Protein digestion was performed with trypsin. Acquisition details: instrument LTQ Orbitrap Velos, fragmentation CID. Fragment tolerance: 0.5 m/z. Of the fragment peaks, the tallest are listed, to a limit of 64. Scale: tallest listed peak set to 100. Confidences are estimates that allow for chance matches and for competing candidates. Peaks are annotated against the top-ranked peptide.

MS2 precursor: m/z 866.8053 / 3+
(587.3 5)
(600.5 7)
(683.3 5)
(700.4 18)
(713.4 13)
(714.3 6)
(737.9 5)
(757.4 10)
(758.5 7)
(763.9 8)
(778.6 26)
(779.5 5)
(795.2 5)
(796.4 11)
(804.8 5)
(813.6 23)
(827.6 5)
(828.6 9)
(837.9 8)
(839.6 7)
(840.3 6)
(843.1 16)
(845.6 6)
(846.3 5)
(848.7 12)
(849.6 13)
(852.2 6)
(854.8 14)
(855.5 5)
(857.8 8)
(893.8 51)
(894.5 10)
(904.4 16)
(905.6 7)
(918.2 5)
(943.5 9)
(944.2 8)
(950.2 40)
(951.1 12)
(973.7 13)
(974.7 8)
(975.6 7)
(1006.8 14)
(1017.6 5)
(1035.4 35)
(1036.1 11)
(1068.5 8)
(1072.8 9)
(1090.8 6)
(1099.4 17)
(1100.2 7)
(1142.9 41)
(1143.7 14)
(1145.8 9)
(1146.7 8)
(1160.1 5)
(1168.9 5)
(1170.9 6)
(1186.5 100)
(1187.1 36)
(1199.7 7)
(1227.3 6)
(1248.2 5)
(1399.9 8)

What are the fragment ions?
{"713.4": "y6", "973.7": "y8 +IM[+15.9949]", "1072.8": "y9 +V", "1399.9": "y12 +PMV", "778.6": "y13^2+ +R", "843.1": "y14^2+ +E", "893.8": "y15^2+ +T", "950.2": "y16^2+ +I", "1006.8": "y17^2+ +L", "1035.4": "y18^2+ +G", "1099.4": "y19^2+ +Q", "1142.9": "y20^2+ +S", "1186.5": "y21^2+ +S", "587.3": "b6", "1199.7": "b11", "600.5": "b11^2+", "943.5": "b17^2+", "700.4": "b7 or y12^2+", "813.6": "b8 or b15^2+", "714.3": "y6 isotope", "974.7": "y8 isotope"}

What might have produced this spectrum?
NLSSQGLITERPMVVIM[+15.9949]PLNEIK
Reliability: confident

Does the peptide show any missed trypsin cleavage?
No missed cleavages.

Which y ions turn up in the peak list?
y6, y8, y9, y12, y13, y14, y15, y16, y17, y18, y19, y20 and y21.